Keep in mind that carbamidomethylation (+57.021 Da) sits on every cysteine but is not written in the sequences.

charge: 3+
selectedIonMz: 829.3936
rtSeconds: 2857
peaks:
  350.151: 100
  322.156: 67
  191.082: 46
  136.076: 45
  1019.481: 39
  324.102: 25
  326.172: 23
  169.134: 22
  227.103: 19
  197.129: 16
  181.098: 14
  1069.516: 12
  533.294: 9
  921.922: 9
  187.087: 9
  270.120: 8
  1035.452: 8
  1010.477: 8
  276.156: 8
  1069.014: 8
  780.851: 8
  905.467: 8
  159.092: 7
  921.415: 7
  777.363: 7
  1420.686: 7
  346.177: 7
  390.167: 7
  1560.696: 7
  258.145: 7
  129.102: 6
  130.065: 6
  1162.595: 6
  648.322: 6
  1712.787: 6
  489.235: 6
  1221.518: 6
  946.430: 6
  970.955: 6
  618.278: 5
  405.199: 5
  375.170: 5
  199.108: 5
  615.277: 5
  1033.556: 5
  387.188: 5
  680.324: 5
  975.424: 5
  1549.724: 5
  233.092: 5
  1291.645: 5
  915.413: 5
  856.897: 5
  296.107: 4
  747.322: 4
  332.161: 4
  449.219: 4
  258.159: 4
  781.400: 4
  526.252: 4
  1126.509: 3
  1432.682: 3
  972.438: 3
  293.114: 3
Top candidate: YWVPVEYEEEEKKEDKEEK (prob. 0.99)
Mods: none | Elemental formula: C112H164N24O40 | Calculated mass: 2485.1537 Da | Intensity explained: 67% | From protein: Protein flightless-1 homolog (FLII, Q13045) | Species: Homo sapiens | Neutral mass: 2485.159 Da | Order not fixed by the main ion series: Y1-W2, E18-K19
Interpreted peaks:
129.102 y1-H2O
136.076 imm Y
159.092 imm W
169.134 int(VP-CO)
197.129 int(VP)
258.145 y2-H2O
276.156 y2
293.114 int(EY)
322.156 a2
326.172 int(PVE)
350.151 b2
387.188 y3-H2O
405.199 y3
449.219 b3
489.235 int(PVEY)
533.294 y4
618.278 int(PVEYE)
648.322 y5
747.322 int(PVEYEE)
777.363 y6
856.897 y13(2+)
905.467 y7
921.415 y14(2+)
921.922 y14(2+)+i
970.955 y15(2+)
1010.477 y16-H2O(2+)
1019.481 y16(2+)
1033.556 y8
1069.014 y17(2+)
1069.516 y17(2+)+i
1162.595 y9
1291.645 y10
1420.686 y11
1549.724 y12
1712.787 y13

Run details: Sample from Homo sapiens. Experimental condition: clinical group: histologically normal; time: adult; material: urinary bladder; extract: basic reversed-phase peptide fractionation; method: basic reversed-phase fractionation, LTQ Orbitrap Elite; fraction: 03. Proteins were digested with trypsin. Fragmented using HCD.